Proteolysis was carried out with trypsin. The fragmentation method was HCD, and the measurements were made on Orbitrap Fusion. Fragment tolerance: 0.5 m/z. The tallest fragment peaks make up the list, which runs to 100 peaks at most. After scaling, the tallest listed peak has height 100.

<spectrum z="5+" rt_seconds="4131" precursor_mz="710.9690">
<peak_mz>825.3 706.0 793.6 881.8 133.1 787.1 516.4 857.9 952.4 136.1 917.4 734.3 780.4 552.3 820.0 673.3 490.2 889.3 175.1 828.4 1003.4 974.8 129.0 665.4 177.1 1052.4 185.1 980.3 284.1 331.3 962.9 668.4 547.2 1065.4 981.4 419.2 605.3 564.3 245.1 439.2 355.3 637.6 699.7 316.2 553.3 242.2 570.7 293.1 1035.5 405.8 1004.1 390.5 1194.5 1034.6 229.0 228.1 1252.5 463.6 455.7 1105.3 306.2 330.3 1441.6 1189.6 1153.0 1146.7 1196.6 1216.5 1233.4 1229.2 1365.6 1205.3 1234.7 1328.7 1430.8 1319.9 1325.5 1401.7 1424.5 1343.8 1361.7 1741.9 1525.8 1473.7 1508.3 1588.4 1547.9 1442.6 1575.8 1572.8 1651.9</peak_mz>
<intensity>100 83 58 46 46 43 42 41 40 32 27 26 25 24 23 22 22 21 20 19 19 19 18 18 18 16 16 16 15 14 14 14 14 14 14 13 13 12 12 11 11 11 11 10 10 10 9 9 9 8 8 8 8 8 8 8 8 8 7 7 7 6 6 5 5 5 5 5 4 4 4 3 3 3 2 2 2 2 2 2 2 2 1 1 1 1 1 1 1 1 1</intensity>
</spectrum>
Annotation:
ion	m/z
y(1) +R	175.1
y(10)^2	516.4
y(22)^3	787.1
y(23)^3 +N	825.3
y(24)^3 +V	857.9
y(25)^3 +A	881.8
y(27)^3 +DE	962.9
b(4)	439.2
b(5) +L	552.3
b(6) +L	665.4
b(7) +D	780.4
b(8)^2 +E	455.7
b(18)^2	980.3
b(20)^2 +GI	1065.4
b(27)^2	1441.6
y(2)-NH3	245.1
imm. Y	136.1
b(5) 13C	553.3
Peptide: HTTVLLDEAVNGLNIRPDGIYIDGTFGRGGHSR, confident
Elemental formula: C154H244N48O49 | Precursor mass error: +0.3 ppm | Cleavages seen: 13 of 32 | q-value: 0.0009